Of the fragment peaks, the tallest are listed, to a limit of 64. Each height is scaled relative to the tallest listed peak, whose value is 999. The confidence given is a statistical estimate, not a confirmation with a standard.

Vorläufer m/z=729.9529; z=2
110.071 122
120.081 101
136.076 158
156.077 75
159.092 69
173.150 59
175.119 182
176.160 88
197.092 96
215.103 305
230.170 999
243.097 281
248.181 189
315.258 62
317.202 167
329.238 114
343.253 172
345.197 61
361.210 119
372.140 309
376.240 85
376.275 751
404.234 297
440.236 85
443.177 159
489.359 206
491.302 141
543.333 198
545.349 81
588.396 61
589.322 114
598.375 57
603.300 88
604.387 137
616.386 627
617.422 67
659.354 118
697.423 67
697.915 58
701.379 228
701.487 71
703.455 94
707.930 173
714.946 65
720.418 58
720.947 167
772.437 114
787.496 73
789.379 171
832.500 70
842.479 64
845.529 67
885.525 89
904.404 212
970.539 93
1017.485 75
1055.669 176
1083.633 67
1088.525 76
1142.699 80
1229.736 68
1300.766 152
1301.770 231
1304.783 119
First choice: (tmt)-SSPLDLQLK(tmt) [secure, 99%]
Modified residues: a TMT 6/10/11-plex tag on the N-terminus and a TMT 6/10/11-plex tag on K9
Formula: C60[13C]8H117N13[15N]2O19
Calculated monoisotopic mass: 1457.8859 Da
Error: +3.6 ppm
Matched intensity: 33%
Measured neutral mass: 1457.891 Da
Identified fragments: 376.275 = y(1), 489.359 = y(2), 617.422 = y(3), 845.529 = y(5), 1055.669 = y(7), 1142.699 = y(8), 317.202 = b(1), 404.234 = b(2), 842.479 = b(6), 970.539 = b(7), 1083.633 = b(8), 376.240 = a(2), 720.947 = precursor-H2O^2+, 230.170 = tag ion

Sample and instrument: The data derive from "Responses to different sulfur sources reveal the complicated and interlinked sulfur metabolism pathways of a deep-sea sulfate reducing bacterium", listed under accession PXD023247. In terms of species, the sample is from Oceanidesulfovibrio marinus. Recorded for this sample: run type: fraction series; strain: CS1; material: cells. Digest: trypsin. The peptide ions were fragmented by HCD; the mass spectrometer was Q Exactive Plus.